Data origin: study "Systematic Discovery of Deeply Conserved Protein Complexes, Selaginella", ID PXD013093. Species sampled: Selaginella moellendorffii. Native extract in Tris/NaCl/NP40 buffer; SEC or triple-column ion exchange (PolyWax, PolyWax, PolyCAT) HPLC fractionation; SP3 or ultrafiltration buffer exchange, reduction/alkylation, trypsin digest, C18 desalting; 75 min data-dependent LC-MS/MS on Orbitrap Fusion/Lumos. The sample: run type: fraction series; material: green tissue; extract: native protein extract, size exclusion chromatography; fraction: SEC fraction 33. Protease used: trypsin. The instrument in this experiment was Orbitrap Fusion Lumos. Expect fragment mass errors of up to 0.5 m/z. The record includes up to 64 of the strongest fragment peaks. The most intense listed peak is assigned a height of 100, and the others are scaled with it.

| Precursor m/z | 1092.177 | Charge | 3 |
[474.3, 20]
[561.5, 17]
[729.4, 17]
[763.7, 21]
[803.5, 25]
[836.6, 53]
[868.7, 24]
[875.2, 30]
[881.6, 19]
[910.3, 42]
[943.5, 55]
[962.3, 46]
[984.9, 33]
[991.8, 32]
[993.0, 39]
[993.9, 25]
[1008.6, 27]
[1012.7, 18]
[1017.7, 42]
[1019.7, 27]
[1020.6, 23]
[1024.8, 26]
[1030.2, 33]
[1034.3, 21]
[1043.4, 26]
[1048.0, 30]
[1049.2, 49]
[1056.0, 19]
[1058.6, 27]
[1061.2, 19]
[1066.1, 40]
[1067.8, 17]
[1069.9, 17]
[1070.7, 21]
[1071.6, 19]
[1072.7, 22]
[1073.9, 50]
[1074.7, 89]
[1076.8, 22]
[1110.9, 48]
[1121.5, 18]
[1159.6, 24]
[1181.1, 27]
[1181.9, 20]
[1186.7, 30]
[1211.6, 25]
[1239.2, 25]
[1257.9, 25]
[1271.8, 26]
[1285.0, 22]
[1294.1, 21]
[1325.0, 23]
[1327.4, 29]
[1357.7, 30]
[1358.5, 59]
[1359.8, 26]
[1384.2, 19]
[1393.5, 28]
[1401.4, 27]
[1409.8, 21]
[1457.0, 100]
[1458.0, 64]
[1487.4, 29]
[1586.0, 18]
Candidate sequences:
- DWSDGKPDGAGGGFGLTAEPDVTIQEISPDDK, probability 90%
Formula: C141H212N36O54
Backbone bonds with an ion: 7 of 31
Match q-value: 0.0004
Explained peaks:
  474.3 y4
  803.5 y7
  1359.8 y12
  1586.0 y14
  1294.1 y26^2
  1487.4 y30^2
  991.8 y30^3
  910.3 b19^2
  1401.4 b28^2
  836.6 b18-H2O^2
  561.5 y5 or b5
  1357.7 y27^2 or b27^2